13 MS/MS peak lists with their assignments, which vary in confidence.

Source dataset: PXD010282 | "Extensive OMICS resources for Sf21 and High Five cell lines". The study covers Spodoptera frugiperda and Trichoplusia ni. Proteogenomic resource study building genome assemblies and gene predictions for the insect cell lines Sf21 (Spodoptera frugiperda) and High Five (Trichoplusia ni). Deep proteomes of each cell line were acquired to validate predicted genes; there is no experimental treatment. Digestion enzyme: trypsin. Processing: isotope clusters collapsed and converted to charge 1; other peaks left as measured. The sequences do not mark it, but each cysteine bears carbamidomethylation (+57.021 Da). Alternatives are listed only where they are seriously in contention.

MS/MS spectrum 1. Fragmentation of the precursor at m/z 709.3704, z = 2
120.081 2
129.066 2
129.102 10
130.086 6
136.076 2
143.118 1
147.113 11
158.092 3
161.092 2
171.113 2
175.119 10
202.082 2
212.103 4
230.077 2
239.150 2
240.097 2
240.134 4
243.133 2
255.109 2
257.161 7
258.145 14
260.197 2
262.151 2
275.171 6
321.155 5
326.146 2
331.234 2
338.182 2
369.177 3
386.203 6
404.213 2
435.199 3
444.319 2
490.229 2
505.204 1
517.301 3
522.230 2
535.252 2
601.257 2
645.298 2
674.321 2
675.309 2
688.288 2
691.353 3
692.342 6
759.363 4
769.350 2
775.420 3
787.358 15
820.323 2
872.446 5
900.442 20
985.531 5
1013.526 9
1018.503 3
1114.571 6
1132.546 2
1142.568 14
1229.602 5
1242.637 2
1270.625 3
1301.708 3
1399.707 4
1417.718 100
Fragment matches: y1-H2O (129.10) | y1-NH3 (130.09) | y1 (147.11) | b2-NH3 (255.11) | y2-H2O (257.16) | y2-NH3 (258.15) | y2 (275.17) | b3-NH3 (326.15) | y3-H2O (386.20) | y3 (404.21) | y4 (517.30) | b5 (601.26) | b6 (688.29) | a7 (759.36) | b7-H2O (769.35) | b7 (787.36) | a8 (872.45) | b8 (900.44) | a9 (985.53) | b9 (1013.53) | a10 (1114.57) | b10 (1142.57) | a11 (1242.64) | b11 (1270.63) | y11 (1301.71)
Peptide: DRAEESVILEQK at M+1 (firm, 99%)
Modified residues: none

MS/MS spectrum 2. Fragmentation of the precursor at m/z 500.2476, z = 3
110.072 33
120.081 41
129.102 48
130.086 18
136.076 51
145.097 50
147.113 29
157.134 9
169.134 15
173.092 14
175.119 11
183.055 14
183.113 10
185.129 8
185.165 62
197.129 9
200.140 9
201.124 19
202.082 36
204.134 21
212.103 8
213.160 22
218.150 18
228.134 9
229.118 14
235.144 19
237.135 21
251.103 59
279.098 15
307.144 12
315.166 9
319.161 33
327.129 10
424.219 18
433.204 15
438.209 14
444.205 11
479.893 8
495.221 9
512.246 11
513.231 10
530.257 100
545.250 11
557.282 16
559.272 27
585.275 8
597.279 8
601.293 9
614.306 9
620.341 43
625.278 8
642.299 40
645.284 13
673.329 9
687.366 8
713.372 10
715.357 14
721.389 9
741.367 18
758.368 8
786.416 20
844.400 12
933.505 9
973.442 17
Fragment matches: H immonium (110.07) | F immonium (120.08) | y1-H2O (129.10) | y1-NH3 (130.09) | y1 (147.11) | y2 (204.13) | b2 (237.14) | y3 (319.16) | int DPN (327.13) | y4 (433.20) | b4 (438.21) | y5-NH3 (513.23) | y5 (530.26) | a5 (557.28) | b5 (585.28) | a6 (614.31) | b6-NH3 (625.28) | b6 (642.30) | y6 (645.28) | a7 (713.37) | b7 (741.37) | y7 (758.37)
Peptide: VHSNFGVLDPNN(+0.98)GK (firm, 98%)
Modified residues: deamidation on N12

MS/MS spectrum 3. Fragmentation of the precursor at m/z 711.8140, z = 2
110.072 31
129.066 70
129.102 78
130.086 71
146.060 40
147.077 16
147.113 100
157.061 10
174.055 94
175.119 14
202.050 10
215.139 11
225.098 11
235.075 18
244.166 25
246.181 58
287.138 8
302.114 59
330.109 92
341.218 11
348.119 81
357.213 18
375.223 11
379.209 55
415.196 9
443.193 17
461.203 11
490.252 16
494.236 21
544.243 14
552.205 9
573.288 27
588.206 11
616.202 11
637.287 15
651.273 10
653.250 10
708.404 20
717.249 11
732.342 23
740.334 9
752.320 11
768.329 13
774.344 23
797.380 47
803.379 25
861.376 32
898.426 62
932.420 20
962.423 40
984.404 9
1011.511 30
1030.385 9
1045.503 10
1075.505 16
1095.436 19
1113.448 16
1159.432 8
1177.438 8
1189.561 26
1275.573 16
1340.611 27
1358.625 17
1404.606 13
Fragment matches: H immonium (110.07) | y1-H2O (129.10) | y1-NH3 (130.09) | y1 (147.11) | int LT (215.14) | int SH (225.10) | y2 (246.18) | b2-H2O (330.11) | b2 (348.12) | y3-H2O (357.21) | y3 (375.22) | b3-H2O (443.19) | b3 (461.20) | y4 (490.25) | b4-H2O (544.24) | y5-CH4SO (573.29) | y5 (637.29) | b6-H2O (768.33) | y6 (774.34) | y7-CH4SO (797.38) | y7 (861.38) | y8-CH4SO (898.43) | y8 (962.42) | b8-CH4SO (984.40) | y9-CH4SO (1011.51) | b8-H2O (1030.39) | y9 (1075.51) | b9-CH4SO (1113.45) | b9-H2O (1159.43) | b9 (1177.44) | y10-H2O (1275.57)
Peptide: EW(+31.99)LTSHM(+15.99)DEVK (good, 90%)
Modified residues: dioxidation on W2 and oxidation on M7 | Source protein: DNA topoisomerase 2 (LOC118272495, A0A2H1VFE3) | Organism: Spodoptera frugiperda

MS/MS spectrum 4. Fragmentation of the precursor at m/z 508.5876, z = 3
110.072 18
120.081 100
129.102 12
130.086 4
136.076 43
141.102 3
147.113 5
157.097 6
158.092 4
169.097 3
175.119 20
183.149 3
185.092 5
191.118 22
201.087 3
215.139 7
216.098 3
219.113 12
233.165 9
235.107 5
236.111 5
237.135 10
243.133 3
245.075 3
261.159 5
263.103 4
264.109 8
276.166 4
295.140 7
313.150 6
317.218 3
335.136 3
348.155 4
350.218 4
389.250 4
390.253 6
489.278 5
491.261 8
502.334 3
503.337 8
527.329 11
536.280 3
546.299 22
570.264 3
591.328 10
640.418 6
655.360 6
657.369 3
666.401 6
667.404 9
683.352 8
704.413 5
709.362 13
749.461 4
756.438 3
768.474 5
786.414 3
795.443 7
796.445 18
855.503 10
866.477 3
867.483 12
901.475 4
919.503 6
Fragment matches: H immonium (110.07) | F immonium (120.08) | Y immonium (136.08) | y1-NH3 (158.09) | y1 (175.12) | int IE-CO (215.14) | b2 (237.14) | int IE (243.13) | int YGN (335.14) | b3 (350.22) | y4 (489.28) | b5 (536.28) | y5 (546.30) | a6 (655.36) | b6 (683.35) | y6 (709.36)
Peptide: VHIEGFMYGNLSR at M+1 (firm, 99%)
Modified residues: none

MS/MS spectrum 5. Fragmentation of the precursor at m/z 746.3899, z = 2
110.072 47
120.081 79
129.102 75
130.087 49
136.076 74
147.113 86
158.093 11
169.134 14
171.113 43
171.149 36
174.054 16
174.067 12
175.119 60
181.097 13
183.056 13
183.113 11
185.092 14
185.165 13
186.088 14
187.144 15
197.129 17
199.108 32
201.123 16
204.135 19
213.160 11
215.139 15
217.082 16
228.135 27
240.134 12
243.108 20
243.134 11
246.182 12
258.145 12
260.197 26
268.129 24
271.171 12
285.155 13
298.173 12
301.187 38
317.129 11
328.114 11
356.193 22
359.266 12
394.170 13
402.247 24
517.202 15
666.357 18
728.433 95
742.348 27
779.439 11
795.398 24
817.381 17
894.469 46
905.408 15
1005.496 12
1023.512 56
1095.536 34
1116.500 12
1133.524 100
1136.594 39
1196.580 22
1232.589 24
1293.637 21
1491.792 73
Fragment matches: F immonium (120.08) | y1-H2O (129.10) | y1-NH3 (130.09) | y1 (147.11) | a2 (171.15) | y2 (246.18) | y3 (359.27) | y7 (779.44) | y8 (894.47) | y10 (1095.54) | b11-NH3 (1116.50) | b11 (1133.52) | y11 (1196.58) | y12 (1293.64)
Peptide: VVPTSNN(+0.98)GFSEIVK (good, 90%)
Modified residues: deamidation on N7
Likely interfering peptide: INQLEVENTYLR (2+, m/z 746.39): y1 (175.12) | b2 (228.14) | b3 (356.19) | y5 (666.36) | y6 (795.40) | y8 (1023.51) | y9 (1136.59)

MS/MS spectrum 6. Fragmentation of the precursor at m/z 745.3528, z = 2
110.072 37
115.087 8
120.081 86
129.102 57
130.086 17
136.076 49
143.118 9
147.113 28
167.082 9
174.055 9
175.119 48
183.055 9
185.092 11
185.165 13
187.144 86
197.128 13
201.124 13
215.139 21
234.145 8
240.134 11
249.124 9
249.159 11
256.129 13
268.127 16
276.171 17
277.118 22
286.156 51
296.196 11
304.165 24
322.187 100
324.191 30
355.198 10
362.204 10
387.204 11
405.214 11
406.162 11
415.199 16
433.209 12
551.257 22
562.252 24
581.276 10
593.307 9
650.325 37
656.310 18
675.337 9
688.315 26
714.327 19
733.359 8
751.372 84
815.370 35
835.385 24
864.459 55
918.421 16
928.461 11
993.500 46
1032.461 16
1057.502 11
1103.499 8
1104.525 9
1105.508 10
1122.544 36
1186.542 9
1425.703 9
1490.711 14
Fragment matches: no ion series assigned
Peptide: unassigned

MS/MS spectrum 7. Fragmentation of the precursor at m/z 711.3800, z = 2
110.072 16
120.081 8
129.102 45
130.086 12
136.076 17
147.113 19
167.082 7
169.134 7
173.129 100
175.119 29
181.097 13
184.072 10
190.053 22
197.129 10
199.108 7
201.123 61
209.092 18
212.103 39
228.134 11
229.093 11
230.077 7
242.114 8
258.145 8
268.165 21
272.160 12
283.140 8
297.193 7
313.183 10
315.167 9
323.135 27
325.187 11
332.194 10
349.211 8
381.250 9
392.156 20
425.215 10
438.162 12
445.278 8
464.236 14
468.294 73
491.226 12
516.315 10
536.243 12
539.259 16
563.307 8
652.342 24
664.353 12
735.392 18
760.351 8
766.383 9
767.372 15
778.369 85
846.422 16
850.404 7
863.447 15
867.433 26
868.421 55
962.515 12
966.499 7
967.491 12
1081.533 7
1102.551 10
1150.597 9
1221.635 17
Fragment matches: y1-H2O (129.10) | y1-NH3 (130.09) | y1 (147.11) | a2 (173.13) | b2 (201.12) | int VAS (258.15) | b3 (272.16) | y3 (349.21) | y4 (464.24) | y5 (563.31) | y13-NH3^2 (652.34) | y6 (664.35) | y7 (735.39) | y8-NH3 (846.42) | y8 (863.45) | y9 (962.52) | y11 (1150.60) | y12 (1221.64)
Peptide: TVASTVQATVDTTK (firm, 99%)
Modified residues: none

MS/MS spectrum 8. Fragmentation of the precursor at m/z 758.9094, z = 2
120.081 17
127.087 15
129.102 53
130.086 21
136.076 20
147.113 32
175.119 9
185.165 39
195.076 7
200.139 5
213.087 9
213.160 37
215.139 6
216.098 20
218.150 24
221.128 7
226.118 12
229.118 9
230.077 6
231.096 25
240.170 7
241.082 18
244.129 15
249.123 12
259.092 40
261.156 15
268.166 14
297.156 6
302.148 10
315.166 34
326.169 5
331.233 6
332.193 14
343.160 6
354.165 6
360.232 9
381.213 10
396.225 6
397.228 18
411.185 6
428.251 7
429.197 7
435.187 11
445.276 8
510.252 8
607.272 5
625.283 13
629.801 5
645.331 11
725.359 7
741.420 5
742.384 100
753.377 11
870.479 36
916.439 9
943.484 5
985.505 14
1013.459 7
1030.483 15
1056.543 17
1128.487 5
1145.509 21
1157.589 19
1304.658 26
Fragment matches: F immonium (120.08) | y1 (175.12) | a2 (185.17) | b2 (213.16) | int ADK (315.17) | b3 (360.23) | int FTAD (435.19) | y6 (645.33) | y7-NH3 (725.36) | y7 (742.38) | y8 (870.48) | y9 (985.51) | y10 (1056.54) | y11 (1157.59) | y12 (1304.66)
Peptide: VIFTADKPPNSATR (firm, 99%)
Modified residues: none

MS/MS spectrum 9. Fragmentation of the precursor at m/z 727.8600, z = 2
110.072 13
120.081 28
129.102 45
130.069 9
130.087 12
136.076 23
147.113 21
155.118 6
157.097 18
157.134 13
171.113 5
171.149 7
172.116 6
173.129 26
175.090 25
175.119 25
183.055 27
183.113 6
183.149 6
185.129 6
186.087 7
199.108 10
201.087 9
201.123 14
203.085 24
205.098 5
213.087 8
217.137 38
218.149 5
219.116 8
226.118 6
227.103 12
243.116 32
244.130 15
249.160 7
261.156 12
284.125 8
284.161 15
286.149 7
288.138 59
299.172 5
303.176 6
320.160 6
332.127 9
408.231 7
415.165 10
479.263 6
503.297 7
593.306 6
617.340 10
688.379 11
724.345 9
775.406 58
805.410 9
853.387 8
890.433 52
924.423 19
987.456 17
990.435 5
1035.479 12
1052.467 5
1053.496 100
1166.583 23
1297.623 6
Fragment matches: a2 (129.10) | Y immonium (136.08) | b2 (157.10) | int SL-CO (173.13) | y1 (175.12) | int SL-H2O (183.11) | int AN (186.09) | int SL (201.12) | y2-NH3 (286.15) | b3 (288.14) | y2 (303.18) | y4 (503.30) | y5 (617.34) | y6 (688.38) | y7 (775.41) | y8 (890.43) | y9-H2O (1035.48) | y9 (1053.50) | y10 (1166.58) | y11 (1297.62)
Peptide: GVMIYDSANSLQR at M+1 (firm, 99%)
Modified residues: none

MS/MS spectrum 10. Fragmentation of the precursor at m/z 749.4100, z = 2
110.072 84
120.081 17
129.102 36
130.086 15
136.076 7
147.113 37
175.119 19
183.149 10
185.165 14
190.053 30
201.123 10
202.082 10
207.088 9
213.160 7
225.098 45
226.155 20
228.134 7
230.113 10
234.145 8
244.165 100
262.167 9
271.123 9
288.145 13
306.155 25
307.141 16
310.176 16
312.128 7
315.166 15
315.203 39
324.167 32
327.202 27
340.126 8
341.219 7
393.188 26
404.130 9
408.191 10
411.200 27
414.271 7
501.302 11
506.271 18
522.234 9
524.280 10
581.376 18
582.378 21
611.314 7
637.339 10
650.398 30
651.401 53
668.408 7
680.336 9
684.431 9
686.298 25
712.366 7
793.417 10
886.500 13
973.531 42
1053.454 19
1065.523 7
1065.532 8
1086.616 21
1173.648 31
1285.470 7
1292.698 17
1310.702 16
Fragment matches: H immonium (110.07) | y1-H2O (129.10) | y1-NH3 (130.09) | y1 (147.11) | int SI (201.12) | int SH-H2O (207.09) | int SH (225.10) | y2-H2O (226.16) | y2 (244.17) | b3-H2O (306.16) | int SHS (312.13) | int QSV (315.17) | y3 (315.20) | b3 (324.17) | b4-H2O (393.19) | b4 (411.20) | y4 (414.27) | y5 (501.30) | b5-H2O (506.27) | b5 (524.28) | b6 (611.31) | b7-H2O (680.34) | b8-H2O (793.42) | y9 (886.50) | y10 (973.53) | b11-H2O (1065.53) | y11 (1086.62) | y12 (1173.65) | y13-H2O (1292.70) | y13 (1310.70)
Peptide: VSHSISSIGQSVAPK at M+1 (firm, 99%)
Modified residues: none

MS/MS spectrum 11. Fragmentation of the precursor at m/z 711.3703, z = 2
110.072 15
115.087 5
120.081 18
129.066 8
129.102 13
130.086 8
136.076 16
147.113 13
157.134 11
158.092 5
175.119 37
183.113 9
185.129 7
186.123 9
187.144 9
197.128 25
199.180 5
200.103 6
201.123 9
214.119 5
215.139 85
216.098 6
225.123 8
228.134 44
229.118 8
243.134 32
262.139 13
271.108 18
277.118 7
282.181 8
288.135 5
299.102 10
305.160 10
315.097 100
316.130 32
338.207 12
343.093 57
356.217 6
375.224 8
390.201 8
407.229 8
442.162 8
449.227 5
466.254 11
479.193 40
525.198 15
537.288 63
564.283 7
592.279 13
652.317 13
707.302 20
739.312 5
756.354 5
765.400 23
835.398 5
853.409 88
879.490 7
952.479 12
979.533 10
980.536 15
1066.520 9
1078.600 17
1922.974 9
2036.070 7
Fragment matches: y1-H2O (129.10) | y1-NH3 (130.09) | Y immonium (136.08) | y1 (147.11) | a2 (215.14) | b2-H2O (225.12) | b2 (243.13) | y2 (262.14) | b3-H2O (338.21) | b3 (356.22) | y3 (375.22) | int PW(+31.99)Y (479.19) | int PW(+31.99)YL (592.28) | int PW(+31.99)YLD (707.30) | y5 (756.35) | y6-H2O (835.40) | y6 (853.41) | y7 (952.48) | y8 (1066.52)
Peptide: EILNVPW(+31.99)YLDK (good, 90%)
Modified residues: dioxidation on W7 | Source protein: RING finger protein 17 (LOC118269664, A0A9R0D5I7) | Organism: Spodoptera frugiperda

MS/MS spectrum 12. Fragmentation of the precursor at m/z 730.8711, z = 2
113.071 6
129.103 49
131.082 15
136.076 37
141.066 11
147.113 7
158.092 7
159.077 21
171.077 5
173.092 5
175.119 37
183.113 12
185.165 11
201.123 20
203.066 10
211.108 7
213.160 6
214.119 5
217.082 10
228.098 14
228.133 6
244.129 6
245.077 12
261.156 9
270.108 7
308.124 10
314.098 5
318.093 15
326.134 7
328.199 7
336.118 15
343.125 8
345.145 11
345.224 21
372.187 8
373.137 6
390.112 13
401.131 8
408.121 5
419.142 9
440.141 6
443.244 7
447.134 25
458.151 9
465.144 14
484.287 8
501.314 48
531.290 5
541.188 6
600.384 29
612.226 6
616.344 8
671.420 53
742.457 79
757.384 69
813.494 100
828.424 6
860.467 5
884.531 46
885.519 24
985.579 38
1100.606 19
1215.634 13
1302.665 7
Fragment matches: a2 (131.08) | b2-H2O (141.07) | y1-NH3 (158.09) | b2 (159.08) | int TA (173.09) | y1 (175.12) | int SD (203.07) | int AAA (214.12) | int DT (217.08) | b3-H2O (228.10) | int AVG (228.13) | int TAA (244.13) | int SDD (318.09) | y3-NH3 (328.20) | b4-H2O (343.13) | y3 (345.22) | int TSDD (419.14) | b5-H2O (458.15) | y5-NH3 (484.29) | y5 (501.31) | y6 (600.38) | y7 (671.42) | y8 (742.46) | y9 (813.49) | y10 (884.53) | y11 (985.58) | y12 (1100.61) | y13 (1215.63) | y14 (1302.67)
Peptide: GTSDDTAAAAVGVGLR (firm, 99%)
Modified residues: none

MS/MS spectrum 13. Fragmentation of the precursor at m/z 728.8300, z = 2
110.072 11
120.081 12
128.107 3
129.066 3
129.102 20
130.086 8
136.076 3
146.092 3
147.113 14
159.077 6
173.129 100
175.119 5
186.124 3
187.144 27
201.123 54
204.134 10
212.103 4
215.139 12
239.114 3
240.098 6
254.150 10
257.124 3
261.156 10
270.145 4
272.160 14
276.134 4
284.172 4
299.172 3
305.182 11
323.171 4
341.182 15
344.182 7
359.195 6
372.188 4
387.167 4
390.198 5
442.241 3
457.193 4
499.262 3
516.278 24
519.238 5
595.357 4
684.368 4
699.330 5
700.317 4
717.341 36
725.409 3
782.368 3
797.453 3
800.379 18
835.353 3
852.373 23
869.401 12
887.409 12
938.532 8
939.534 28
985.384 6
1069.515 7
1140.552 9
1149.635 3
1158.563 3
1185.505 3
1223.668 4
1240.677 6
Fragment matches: y1-H2O (129.10) | y1-NH3 (130.09) | y1 (147.11) | int AS (159.08) | a2 (173.13) | b2 (201.12) | b3-H2O (254.15) | y2 (261.16) | b3 (272.16) | b4-H2O (341.18) | b4 (359.20) | y3-H2O (372.19) | y3 (390.20) | int PTEE (457.19) | y4 (519.24) | y6-H2O (699.33) | y6-NH3 (700.32) | y6 (717.34) | y7-H3PO4 (800.38) | y8-H3PO4 (887.41) | y8 (985.38) | y11-H3PO4 (1158.56) | y10 (1185.51)
Peptide: SIASLST(+79.97)PTEENK (good, 85%); SIASLS(+79.97)TPTEENK (speculative, 10%)
The peaks do not settle the modification site.
Modified residues: phosphorylation on T7